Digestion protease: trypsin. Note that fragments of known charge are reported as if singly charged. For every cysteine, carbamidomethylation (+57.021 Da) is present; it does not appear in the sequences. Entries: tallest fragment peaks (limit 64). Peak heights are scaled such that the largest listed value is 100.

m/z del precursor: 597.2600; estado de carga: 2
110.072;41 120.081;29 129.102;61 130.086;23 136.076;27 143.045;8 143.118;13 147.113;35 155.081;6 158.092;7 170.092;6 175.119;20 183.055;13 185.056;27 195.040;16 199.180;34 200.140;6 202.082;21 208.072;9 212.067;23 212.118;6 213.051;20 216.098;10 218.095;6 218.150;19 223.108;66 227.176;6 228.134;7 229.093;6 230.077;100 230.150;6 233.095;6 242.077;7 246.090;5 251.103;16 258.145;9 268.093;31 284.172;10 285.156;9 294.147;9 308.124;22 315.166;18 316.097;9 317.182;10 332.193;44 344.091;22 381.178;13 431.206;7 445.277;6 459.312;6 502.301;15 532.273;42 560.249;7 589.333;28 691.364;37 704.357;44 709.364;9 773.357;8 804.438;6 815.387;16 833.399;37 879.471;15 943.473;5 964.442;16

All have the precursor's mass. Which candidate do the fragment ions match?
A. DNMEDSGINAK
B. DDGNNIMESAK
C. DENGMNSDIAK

Choose A, DNMEDSGINAK.

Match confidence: 0.99
Ions assigned:
129.10 y1-18
130.09 y1-17
147.11 y1
200.14 y2-18
202.08 a2
212.07 b2-18
213.05 b2-17
218.15 y2
230.08 b2
258.15 internal SGI
285.16 internal GIN
315.17 y3-17
332.19 y3
344.09 b3-17
445.28 y4
502.30 y5
589.33 y6
704.36 y7
815.39 y8-18
833.40 y8
964.44 y9